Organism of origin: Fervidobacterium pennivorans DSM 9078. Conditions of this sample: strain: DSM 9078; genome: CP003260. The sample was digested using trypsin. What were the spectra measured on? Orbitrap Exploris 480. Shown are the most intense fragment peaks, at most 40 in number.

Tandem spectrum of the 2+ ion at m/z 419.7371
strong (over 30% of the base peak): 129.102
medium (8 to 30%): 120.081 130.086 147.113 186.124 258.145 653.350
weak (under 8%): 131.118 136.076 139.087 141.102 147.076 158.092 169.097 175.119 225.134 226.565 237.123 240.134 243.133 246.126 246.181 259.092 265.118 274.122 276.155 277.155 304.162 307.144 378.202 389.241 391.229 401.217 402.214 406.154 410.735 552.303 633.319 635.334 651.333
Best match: GKTYIEK
Chance of being right: 99%
Theoretical neutral mass: 837.4596 Da; Error: +0.0 ppm; Explained intensity: 69%; Cleavages seen: 6 of 6; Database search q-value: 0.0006; Protein's organism: Fervidobacterium pennivorans; Measured neutral mass: 837.460 Da
Peak identities: y1 (147.11), y2 (276.16), y3 (389.24), y4 (552.30), y5 (653.35), y6++ (391.23), b2 (186.12), y1-H2O (129.10), y1-NH3 (130.09), y2-H2O (258.15), y5-H2O (635.33), b2-NH3 (169.10), precursor-H2O++ (410.74), int TYI (378.20), immonium Y (136.08)